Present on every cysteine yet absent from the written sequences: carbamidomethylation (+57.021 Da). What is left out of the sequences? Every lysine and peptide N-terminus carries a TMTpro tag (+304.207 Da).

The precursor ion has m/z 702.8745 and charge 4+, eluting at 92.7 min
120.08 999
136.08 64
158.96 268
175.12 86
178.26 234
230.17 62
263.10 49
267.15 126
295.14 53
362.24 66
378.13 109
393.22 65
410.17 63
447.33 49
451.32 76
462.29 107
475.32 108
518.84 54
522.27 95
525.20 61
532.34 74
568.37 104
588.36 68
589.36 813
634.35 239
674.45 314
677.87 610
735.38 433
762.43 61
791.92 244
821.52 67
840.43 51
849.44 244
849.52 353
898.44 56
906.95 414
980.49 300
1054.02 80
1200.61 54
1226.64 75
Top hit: GIGGIFFDDLDSPSKEEAFR
Estimated probability: 99%
Other possibilities: none found
Mods: only the fixed ones; Mass error: +2.2 ppm; Explained intensity: 81%; Bonds covered: 15 of 19; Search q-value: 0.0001; Taxon: Mus musculus; Observed mass: 2807.469 Da; Order not shown by the fragments: P13-E16, A18-F19
Matched peaks:
y1: 175.12
y3: 393.22
y4: 522.27
y8^2+: 634.35
y9^2+: 677.87
y10^2+: 735.38
y11^2+: 791.92
y12^2+: 849.44
y13^2+: 906.95
y14^2+: 980.49
y15^2+: 1054.02
b1: 362.24
b2: 475.32
b3: 532.34
b4: 589.36
b6: 849.52
b9: 1226.64
y12-H2O^2+: 840.43
y13-NH3^2+: 898.44
a2: 447.33
a6: 821.52
internal FD: 263.10
internal FF-CO: 267.15
internal FF: 295.14
internal FDD: 378.13
internal FFD: 410.17
internal FFDD: 525.20
internal KEEA: 762.43
immonium F: 120.08

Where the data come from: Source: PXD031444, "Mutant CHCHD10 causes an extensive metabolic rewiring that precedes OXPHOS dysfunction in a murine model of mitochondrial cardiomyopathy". The sample was sourced from Mus musculus. Conditions of this sample: material: heart. Digestion was done with trypsin. Acquired on Orbitrap Fusion Lumos with HCD.